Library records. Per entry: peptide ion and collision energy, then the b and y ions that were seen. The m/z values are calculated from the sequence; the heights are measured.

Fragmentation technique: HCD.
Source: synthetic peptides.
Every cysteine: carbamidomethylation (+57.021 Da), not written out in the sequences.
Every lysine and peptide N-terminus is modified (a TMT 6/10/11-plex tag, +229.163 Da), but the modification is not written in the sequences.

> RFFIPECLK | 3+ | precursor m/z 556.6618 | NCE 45
193.639	56	b1²⁺
267.173	38	b2²⁺
340.708	45	b3²⁺
376.276	100	y1
386.271	36	b1
397.250	9	b4²⁺
438.247	1	y5²⁺
445.776	13	b5²⁺
489.360	47	y2
510.297	15	b6²⁺
533.340	19	b2
590.313	4	b7²⁺
649.390	54	y3
680.408	48	b3
778.433	34	y4
793.492	18	b4
875.486	38	y5
890.545	1	b5
1019.588	11	b6
1179.618	2	b7

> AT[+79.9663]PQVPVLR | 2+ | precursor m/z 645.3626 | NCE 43
175.119	100	y1
288.203	11	y2
301.207	54	b1
387.271	3	y3
482.221	10	b2
484.324	45	y4
583.393	15	y5
707.333	6	b4
711.451	3	y6
806.401	3	b5
808.504	76	y7

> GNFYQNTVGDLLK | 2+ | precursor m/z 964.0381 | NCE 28
287.192	7	b1
376.276	73	y1
401.235	16	b2
489.360	23	y2
548.303	24	b3
602.444	100	y3
711.366	30	b4
717.471	8	y4
774.492	44	y5
839.425	28	b5
873.561	17	y6
953.468	20	b6
974.608	15	y7
1054.516	17	b7
1088.651	20	y8
1153.584	24	b8
1210.605	5	b9
1216.710	13	y9
1325.632	58	b10
1379.773	13	y10
1526.842	6	y11
1551.800	18	b12

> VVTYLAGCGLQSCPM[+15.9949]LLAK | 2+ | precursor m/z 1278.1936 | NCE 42
329.239	100	b1
376.276	50	y1
428.307	69	b2
447.313	44	y2
529.355	77	b3
560.397	21	y3
673.481	12	y4
692.418	50	b4
805.502	38	b5
876.539	19	b6
917.569	2	y6
933.561	7	b7
1093.591	4	b8
1150.613	7	b9
1263.697	2	b10

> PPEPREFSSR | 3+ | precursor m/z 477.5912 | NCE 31
175.119	5	y1
327.223	2	b1
349.183	1	y3
439.728	100	y7²⁺
496.251	3	y4
552.775	1	y9²⁺
553.318	46	b3
585.311	1	b8²⁺
625.294	4	y5
628.827	3	b9²⁺

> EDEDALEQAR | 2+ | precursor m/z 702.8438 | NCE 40
175.119	77	y1
246.156	16	y2
359.213	23	b1
374.215	42	y3
474.240	44	b2
503.257	8	y4
603.282	13	b3
616.341	8	y5
687.378	79	y6
718.309	100	b4
789.346	71	b5
802.405	11	y7
902.430	27	b6
931.448	20	y8
1031.473	16	b7
1046.475	9	y9
1159.532	3	b8